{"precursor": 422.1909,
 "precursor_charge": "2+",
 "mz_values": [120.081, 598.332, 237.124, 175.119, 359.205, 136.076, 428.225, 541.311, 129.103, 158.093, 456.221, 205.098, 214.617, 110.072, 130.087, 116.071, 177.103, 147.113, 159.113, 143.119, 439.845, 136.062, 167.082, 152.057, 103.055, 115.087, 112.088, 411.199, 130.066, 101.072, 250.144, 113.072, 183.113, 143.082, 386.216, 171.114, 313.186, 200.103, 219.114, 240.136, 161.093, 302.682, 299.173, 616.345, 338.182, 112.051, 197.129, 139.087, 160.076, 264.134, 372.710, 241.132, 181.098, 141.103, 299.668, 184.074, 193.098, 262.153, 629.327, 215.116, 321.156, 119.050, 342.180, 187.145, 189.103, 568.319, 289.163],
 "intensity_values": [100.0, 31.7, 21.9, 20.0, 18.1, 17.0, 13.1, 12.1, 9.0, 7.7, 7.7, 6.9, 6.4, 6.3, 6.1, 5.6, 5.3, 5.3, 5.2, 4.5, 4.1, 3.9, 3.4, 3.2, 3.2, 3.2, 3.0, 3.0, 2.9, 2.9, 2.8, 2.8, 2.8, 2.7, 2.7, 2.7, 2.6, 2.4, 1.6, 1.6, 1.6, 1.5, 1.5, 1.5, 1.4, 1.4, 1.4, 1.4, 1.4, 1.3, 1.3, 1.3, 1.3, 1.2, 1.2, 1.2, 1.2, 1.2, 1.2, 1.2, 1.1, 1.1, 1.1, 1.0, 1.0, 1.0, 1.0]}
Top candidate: FGLS(+79.97)PSR - 99%
Monoisotopic mass: 842.3688 Da
Precursor mass error: -1.8 ppm
Bond coverage: 4 of 6
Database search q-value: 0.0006
Observed mass: 842.367 Da
Residues whose order the peaks leave open: F1-G2, L3-S4
Fragment matches:
112.088	imm. R-17
120.081	imm. F
143.119	int(GL-28)
158.093	y1-17
171.114	int(GL)
175.119	y1
177.103	a2
205.098	b2
214.617	y4-98^2+
215.116	y4-98^2+ isotope
262.153	y2
299.668	y6-98^2+
342.180	y3-17
359.205	y3
428.225	y4-98
541.311	y5-98
598.332	y6-98

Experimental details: Organism of origin: Neurospora crassa. Conditions of this sample: strain: FGSC 2489; genotype: wild type; medium: Vogel's salts, pre-grown on 2% sucrose; treatment: cellobiose; dose: 0.5%; time: 2 minute; extract: IMAC phosphopeptide enrichment. The proteins had been digested by trypsin. What were the spectra measured on? Q Exactive.